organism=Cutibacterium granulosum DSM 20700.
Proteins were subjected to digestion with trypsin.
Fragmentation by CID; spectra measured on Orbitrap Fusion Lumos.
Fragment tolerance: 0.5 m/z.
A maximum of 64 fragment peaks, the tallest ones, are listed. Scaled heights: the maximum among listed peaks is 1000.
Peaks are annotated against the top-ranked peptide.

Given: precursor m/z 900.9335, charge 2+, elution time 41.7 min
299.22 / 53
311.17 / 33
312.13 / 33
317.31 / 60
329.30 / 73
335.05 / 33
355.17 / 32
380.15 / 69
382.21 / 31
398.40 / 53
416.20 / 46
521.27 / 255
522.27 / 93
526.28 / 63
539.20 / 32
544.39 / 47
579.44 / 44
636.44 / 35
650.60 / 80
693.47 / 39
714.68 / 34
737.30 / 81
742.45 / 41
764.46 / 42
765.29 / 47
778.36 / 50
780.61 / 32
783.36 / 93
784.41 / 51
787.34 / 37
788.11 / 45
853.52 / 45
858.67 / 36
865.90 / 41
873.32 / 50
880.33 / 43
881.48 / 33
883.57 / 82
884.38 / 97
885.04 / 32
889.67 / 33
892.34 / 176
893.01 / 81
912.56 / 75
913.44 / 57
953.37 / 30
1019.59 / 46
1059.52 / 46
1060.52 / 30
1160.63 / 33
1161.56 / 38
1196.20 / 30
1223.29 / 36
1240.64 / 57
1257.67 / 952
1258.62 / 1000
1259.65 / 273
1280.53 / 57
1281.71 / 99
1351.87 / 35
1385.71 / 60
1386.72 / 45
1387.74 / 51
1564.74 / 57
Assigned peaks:
335.05: y2 +C[Carbamidomethyl]R
521.27: y4 +VS
636.44: y5 +D
783.36: y6 +F
912.56: y7 +E
1059.52: y8 +F
1160.63: y9 +T
1257.67: y10 +P
1385.71: y11 +K
693.47: y11²⁺
737.30: y12²⁺ +S
329.30: b3 +LNT
416.20: b4 +S
544.39: b5 +K
742.45: b7 +PT
889.67: b8 +F
1280.53: b11 +EFD
317.31: y2-H2O
765.29: y6-H2O
1240.64: y10-NH3
311.17: b3-H2O
312.13: b3-NH3
398.40: b4-H2O
526.28: b5-H2O
522.27: y4 isotope
784.41: y6 isotope
1060.52: y8 isotope
1386.72: y11 isotope
Top candidate: LNTSKPTFEFDVSC[Carbamidomethyl]R, probability 0.99
Mods: carbamidomethylation on C14
Mass error: +0.7 ppm
Explained intensity: 46%